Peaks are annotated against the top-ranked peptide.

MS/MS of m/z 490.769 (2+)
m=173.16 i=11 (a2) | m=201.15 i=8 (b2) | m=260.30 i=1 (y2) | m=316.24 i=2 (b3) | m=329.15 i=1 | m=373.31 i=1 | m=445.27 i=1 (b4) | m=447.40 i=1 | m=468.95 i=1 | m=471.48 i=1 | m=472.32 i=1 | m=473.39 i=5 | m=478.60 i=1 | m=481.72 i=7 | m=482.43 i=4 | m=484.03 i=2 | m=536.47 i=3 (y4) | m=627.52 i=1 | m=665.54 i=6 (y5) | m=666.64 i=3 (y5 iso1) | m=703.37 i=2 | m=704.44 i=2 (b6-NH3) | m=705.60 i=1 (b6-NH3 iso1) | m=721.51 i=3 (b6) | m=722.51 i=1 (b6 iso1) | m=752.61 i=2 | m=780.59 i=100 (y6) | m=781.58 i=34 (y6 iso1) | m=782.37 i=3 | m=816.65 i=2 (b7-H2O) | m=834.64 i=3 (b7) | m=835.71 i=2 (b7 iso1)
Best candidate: SLDEYLLK (very strong)
PTMs: none
Calculated mass: 979.5226 Da
Share of listed intensity explained: 85%
Backbone bonds with an ion: 5 of 7
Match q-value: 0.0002
Order not fixed by the main ion series: S1-L2, Y5-L6

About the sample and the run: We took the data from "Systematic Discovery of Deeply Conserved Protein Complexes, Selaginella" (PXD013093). The sample was obtained from Selaginella moellendorffii. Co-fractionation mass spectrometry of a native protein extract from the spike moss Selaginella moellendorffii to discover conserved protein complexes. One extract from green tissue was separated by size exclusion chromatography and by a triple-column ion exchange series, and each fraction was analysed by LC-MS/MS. Digestion of the proteins employed trypsin. Spectra were acquired on Orbitrap Fusion Lumos. MS2 resolution: low (0.5 m/z tolerance).